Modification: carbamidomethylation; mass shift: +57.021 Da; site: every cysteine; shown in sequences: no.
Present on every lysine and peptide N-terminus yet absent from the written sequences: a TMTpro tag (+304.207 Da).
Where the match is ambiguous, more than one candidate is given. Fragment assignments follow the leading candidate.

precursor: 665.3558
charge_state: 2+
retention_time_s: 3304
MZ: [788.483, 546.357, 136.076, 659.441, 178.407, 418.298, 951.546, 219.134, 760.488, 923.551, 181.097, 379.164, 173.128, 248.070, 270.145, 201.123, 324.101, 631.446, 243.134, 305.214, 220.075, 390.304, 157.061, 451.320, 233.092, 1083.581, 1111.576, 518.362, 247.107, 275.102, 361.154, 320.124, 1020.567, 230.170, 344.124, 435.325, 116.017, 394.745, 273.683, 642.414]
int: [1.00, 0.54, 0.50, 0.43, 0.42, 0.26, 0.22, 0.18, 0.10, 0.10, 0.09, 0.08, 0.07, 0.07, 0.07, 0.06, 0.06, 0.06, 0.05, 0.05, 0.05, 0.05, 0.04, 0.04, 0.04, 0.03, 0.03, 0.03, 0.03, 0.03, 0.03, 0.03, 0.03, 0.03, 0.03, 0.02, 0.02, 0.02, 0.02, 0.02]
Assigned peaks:
- 219.134: y2 +SL
- 379.164: y3 +C
- 418.298: b1 +L
- 546.357: b2 +Q
- 659.441: b3 +L
- 788.483: b4 +E
- 951.546: b5 +Y
- 1111.576: b6 +C
- 201.123: y2-H2O
- 361.154: y3-H2O
- 642.414: b3-NH3
- 390.304: a1
- 518.362: a2
- 631.446: a3
- 760.488: a4
- 923.551: a5
- 1083.581: a6
- 220.075: internal-CS-CO
- 243.134: internal-LE
- 248.070: internal-CS
- 324.101: internal-YC
- 136.076: Y immonium
- 305.214: whole tag
Peptide matches: {"LQLEYCSL": "99%"}
Precursor error: -0.0 ppm
Explained intensity: 79%
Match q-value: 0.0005
Source protein: Ribonuclease inhibitor (RNH1, P13489)
Cleavage: one end was not made by the enzyme
Residues the ladder does not order: S7-L8

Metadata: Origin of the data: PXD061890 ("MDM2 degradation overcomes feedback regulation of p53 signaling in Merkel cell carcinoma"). The biological source of the sample is Homo sapiens. Protein digestion was performed with trypsin. Instrument: Orbitrap Fusion Lumos; fragmentation: HCD.